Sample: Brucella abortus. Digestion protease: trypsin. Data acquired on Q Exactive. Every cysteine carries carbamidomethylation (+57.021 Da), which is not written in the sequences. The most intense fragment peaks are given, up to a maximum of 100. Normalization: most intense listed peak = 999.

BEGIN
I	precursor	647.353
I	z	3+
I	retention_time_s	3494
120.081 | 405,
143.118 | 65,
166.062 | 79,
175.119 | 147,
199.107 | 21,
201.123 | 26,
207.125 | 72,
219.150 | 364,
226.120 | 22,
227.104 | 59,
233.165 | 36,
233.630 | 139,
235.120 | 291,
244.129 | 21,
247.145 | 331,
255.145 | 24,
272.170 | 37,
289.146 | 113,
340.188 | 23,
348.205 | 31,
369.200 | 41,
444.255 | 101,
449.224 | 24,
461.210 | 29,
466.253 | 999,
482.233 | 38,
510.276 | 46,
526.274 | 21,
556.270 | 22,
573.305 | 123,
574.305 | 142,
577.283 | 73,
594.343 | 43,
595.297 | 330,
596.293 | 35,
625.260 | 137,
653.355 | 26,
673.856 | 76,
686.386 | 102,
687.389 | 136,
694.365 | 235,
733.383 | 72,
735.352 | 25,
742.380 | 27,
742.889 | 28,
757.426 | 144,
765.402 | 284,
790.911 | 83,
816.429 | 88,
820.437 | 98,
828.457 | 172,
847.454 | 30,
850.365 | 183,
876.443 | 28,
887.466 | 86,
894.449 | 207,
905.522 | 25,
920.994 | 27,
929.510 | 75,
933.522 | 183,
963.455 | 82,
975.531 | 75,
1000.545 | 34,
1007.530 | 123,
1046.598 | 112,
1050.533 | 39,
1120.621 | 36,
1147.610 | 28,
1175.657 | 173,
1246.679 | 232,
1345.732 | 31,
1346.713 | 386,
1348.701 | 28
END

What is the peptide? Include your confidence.
VFLPHPEILEAVEPGHR
Assignment confidence: confident

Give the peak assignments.
120.081 [imm(F)], 175.119 [y1], 199.107 [int. PE-CO], 207.125 [int. PH-CO], 219.150 [a2], 227.104 [int. PE], 233.630 [y4 2+], 235.120 [int. PH], 247.145 [b2], 289.146 [y5-H2O 2+], 340.188 [int. PEI], 348.205 [int. LPH], 369.200 [y3], 449.224 [y4-NH3], 466.253 [y4], 577.283 [y5-H2O], 594.343 [b5], 595.297 [y5], 653.355 [int. PEILEA], 673.856 [y12 2+], 687.389 [int. PHPEIL], 694.365 [y6], 733.383 [y13-H2O 2+], 742.380 [y13 2+], 765.402 [y7], 790.911 [y14 2+], 820.437 [b7], 847.454 [y15 2+], 876.443 [y8-H2O], 894.449 [y8], 905.522 [a8], 920.994 [y16 2+], 933.522 [b8], 1007.530 [y9], 1046.598 [b9], 1120.621 [y10], 1175.657 [b10], 1246.679 [b11], 1346.713 [y12]